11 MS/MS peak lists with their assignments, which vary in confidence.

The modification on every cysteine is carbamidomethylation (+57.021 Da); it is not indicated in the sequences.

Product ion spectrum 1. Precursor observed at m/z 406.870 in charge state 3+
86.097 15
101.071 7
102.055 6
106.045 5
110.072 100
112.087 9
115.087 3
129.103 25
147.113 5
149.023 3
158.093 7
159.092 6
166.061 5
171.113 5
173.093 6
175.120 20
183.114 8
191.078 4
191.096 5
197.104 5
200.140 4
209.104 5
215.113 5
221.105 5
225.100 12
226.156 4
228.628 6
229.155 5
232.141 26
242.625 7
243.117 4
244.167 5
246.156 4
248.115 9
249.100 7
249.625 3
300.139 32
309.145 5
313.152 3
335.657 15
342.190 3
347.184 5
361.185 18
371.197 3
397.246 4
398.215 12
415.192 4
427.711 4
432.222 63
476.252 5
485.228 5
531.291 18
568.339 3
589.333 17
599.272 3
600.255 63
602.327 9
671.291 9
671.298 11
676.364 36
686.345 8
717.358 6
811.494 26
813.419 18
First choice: QHVHDAVAEGR
Certainty: 99%
Fragment ions: {"Imm-H": 110.07, "b5-NH3+": 600.26, "y4+": 432.22, "b5-H2O++": 300.14, "y2+": 232.14, "y1+": 175.12, "y3+": 361.19, "y5+": 531.29, "b6-H2O++": 335.66, "b6-NH3+": 671.29, "y6+": 602.33, "b2-H2O+": 248.12, "Imm-R-NH3": 112.09, "y1-NH3+": 158.09, "b2-NH3+": 249.10, "b4-H2O++": 242.63, "a1+": 101.07, "y7+": 717.36, "Imm-E": 102.06, "y2-NH3+": 215.11, "internal AV": 171.11, "b5++": 309.15, "b4-NH3+": 485.23, "b3-H2O+": 347.18, "y4-NH3+": 415.19, "b4-NH3++": 243.12, "y8++": 427.71, "internal AVAE": 371.20, "b5-H2O+": 599.27}

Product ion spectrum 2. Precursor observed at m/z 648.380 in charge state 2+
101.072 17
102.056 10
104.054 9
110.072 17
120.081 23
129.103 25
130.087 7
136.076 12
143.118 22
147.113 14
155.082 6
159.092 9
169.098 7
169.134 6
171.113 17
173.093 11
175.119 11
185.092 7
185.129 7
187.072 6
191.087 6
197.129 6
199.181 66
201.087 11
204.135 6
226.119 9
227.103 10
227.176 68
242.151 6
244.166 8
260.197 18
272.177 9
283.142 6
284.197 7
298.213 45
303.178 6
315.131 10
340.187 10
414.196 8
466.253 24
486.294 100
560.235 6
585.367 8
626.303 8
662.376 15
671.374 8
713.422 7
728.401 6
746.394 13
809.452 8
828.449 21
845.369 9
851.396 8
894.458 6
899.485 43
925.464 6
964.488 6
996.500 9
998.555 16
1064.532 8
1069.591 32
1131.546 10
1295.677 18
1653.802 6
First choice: LLAVADQVPELK
Certainty: 99%
Fragment ions: {"y4+": 486.29, "b2+": 227.18, "a2+": 199.18, "b3+": 298.21, "y8+": 899.49, "y10+": 1069.59, "y1-H2O+": 129.10, "internal AV-CO": 143.12, "y7+": 828.45, "y2+": 260.20, "Imm-Q": 101.07, "internal AV": 171.11, "y9+": 998.56, "y1+": 147.11, "Imm-E": 102.06, "internal PE": 227.10, "internal PEL": 340.19, "internal ADQ": 315.13, "y5+": 585.37, "internal LAV": 284.20, "y1-NH3+": 130.09, "internal LA": 185.13, "y6+": 713.42, "internal AVA": 242.15, "internal VP": 197.13, "internal AD": 187.07, "internal VP-CO": 169.13}

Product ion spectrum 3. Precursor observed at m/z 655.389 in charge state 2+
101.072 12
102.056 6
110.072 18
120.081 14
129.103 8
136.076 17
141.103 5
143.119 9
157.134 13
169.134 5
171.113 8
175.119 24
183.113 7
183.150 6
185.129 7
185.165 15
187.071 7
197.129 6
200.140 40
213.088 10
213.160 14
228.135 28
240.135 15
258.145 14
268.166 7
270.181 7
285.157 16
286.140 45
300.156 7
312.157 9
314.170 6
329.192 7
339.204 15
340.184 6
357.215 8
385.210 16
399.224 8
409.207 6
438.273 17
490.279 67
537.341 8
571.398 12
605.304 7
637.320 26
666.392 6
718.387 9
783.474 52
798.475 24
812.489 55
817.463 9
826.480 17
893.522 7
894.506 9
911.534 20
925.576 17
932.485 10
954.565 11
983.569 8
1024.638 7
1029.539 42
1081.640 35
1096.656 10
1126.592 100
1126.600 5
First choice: ADVVLPVAAVVEK
Certainty: 90%
Fragment ions: {"y8+": 812.49, "b3+": 286.14, "y9+": 925.58, "b4+": 385.21, "a3+": 258.15, "y3-H2O+": 357.22, "y1-H2O+": 129.10, "b2+": 187.07, "y10+": 1024.64, "Imm-E": 102.06}

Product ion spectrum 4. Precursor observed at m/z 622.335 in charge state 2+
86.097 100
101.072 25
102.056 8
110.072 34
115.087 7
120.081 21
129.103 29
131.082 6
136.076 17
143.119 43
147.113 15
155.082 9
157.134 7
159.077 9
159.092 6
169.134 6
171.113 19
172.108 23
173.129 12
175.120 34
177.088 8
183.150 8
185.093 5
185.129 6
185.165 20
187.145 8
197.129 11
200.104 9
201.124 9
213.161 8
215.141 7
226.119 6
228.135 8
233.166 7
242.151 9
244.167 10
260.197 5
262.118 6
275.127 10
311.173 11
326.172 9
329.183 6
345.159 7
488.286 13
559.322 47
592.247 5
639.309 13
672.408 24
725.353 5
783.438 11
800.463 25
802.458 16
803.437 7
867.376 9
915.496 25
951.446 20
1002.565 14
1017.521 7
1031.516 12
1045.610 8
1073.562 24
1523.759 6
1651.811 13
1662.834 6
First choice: unidentified

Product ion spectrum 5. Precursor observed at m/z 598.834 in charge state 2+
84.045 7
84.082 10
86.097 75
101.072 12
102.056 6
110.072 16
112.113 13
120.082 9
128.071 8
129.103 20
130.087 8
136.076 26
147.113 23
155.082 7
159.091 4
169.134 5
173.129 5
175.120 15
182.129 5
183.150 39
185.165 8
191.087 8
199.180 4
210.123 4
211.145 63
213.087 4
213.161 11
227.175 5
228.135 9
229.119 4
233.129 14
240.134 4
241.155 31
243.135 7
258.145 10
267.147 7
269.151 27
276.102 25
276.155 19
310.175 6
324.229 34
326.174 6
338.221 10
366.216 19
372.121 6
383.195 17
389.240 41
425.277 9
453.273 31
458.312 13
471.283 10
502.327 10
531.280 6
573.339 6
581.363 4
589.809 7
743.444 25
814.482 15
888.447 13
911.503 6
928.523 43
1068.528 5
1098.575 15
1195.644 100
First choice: no confident match

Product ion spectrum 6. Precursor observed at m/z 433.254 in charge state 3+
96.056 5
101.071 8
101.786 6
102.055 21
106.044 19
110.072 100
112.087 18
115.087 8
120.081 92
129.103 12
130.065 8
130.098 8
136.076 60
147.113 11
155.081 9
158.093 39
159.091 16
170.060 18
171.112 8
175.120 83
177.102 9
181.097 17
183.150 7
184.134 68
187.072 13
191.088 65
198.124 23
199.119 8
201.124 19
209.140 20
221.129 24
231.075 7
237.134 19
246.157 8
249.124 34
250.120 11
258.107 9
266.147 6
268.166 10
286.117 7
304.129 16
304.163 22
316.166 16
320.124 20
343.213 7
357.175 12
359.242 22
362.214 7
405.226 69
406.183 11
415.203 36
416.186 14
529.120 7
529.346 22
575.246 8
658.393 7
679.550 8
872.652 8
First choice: no reliable match

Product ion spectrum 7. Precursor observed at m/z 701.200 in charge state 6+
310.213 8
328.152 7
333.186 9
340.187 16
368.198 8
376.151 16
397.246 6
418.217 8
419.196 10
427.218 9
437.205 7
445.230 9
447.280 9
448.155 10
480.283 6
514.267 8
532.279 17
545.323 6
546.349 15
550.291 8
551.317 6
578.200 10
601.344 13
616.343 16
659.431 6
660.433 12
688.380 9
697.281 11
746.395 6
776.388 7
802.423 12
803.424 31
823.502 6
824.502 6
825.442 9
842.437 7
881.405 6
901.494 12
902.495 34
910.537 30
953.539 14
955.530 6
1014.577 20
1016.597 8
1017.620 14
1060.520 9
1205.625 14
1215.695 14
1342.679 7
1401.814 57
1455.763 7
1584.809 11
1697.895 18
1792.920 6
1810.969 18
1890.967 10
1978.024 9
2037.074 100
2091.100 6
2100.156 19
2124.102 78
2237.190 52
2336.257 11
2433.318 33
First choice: ATYTLPELPYDYSALAPVISPEIIELHHDKHHAAYVK
Certainty: 99%
Fragment ions: {"y17+": 2037.07, "y18+": 2124.10, "y19+": 2237.19, "y21+": 2433.32, "y15+": 1810.97, "y14+": 1697.90, "b5-H2O+": 532.28, "internal PYD": 376.15, "internal LPE": 340.19, "y10+": 1205.63, "y8+": 953.54, "internal PYDYSA": 697.28, "y20+": 2336.26, "y13+": 1584.81, "b4-H2O+": 419.20, "internal ISPE": 427.22, "y7+": 825.44, "y6+": 688.38, "b5+": 550.29, "internal PVI": 310.21, "y12+": 1455.76, "b7+": 776.39, "b4+": 437.21, "y11+": 1342.68, "y5+": 551.32, "y19+++": 746.40, "y4+": 480.28, "internal PVIS": 397.25}

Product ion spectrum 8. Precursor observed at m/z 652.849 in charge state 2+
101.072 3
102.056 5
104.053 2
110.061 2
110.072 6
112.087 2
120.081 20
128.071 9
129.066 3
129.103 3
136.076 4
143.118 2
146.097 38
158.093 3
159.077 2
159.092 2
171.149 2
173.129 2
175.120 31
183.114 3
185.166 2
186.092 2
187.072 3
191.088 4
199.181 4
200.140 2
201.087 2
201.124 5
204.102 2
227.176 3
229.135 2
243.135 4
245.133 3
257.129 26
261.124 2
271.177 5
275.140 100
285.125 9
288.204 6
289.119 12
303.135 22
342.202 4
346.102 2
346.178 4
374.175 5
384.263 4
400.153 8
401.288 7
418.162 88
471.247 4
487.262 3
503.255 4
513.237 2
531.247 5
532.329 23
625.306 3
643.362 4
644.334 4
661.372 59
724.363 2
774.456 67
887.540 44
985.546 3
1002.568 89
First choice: unknown

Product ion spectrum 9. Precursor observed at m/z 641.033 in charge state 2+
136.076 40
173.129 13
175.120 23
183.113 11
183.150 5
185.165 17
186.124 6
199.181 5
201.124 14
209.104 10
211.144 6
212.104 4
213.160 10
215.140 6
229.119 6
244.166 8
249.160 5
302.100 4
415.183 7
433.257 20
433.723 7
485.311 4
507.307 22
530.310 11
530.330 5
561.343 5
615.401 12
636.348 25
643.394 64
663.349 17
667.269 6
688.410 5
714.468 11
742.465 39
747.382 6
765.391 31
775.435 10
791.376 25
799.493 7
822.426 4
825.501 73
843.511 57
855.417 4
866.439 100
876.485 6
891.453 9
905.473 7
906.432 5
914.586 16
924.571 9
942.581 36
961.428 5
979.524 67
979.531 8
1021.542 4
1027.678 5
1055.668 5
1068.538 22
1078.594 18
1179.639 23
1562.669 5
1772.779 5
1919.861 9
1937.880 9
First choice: unidentified

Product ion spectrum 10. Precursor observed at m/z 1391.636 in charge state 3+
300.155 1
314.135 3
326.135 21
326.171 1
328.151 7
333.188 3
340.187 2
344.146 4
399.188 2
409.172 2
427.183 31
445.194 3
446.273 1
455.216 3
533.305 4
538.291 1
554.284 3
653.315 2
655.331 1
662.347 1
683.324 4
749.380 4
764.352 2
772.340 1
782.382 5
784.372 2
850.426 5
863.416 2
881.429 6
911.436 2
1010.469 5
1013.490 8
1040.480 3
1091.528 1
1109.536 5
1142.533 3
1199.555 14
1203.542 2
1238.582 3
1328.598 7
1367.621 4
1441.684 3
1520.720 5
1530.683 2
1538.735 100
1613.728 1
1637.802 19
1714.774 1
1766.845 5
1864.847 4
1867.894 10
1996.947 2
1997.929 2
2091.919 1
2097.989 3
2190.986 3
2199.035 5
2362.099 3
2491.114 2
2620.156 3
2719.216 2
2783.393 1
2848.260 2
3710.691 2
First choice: (+42.01)-AETTPETPLDEVEVEEYTTETEVPLEGEYTSESLASR
Certainty: 99%
Fragment ions: {"y14+": 1538.74, "b4-H2O+": 427.18, "b3-H2O+": 326.14, "y15+": 1637.80, "y11+": 1199.56, "y17+": 1867.89, "y9+": 1013.49, "y12+": 1328.60, "internal TPE": 328.15, "y16+": 1766.85, "y14-H2O+": 1520.72, "y20+": 2199.04, "y8+": 850.43, "internal PLDEVE": 683.32, "y5+": 533.31, "b3+": 344.15, "y33++": 1864.85, "y7+": 749.38, "b4+": 445.19, "y3+": 333.19, "y19+": 2097.99, "y21+": 2362.10, "y13+": 1441.68, "internal PLDEV": 554.28, "y10+": 1142.53, "internal PLDE": 455.22, "internal PETPLD": 653.32, "y33-H2O+": 3710.69, "internal PLE": 340.19, "y18+": 1996.95, "y6+": 662.35, "b7+": 772.34, "internal PETPL": 538.29, "internal TTP": 300.16, "internal PLD": 326.17, "y4+": 446.27}

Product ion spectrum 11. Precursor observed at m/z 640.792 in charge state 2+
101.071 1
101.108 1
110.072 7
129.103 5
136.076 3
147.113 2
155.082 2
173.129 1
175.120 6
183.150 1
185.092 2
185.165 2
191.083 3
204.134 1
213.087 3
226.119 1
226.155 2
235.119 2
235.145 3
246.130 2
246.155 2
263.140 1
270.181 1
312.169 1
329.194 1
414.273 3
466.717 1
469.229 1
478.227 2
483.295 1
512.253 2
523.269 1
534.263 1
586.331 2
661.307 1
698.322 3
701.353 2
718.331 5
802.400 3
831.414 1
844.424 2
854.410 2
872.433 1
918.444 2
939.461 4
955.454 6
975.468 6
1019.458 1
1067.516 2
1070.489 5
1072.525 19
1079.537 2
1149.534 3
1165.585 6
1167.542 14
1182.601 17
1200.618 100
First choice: none found

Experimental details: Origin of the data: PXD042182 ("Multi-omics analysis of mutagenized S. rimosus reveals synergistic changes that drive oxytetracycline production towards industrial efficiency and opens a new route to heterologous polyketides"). Sampled organism(s): Streptomyces rimosus subsp. rimosus. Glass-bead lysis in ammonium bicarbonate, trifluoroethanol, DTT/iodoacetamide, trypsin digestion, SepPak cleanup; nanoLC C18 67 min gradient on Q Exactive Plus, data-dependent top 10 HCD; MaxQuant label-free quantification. Digest: trypsin. Peaks come from MaxQuant's processed lists, in which most multiply charged fragments are given as 1+.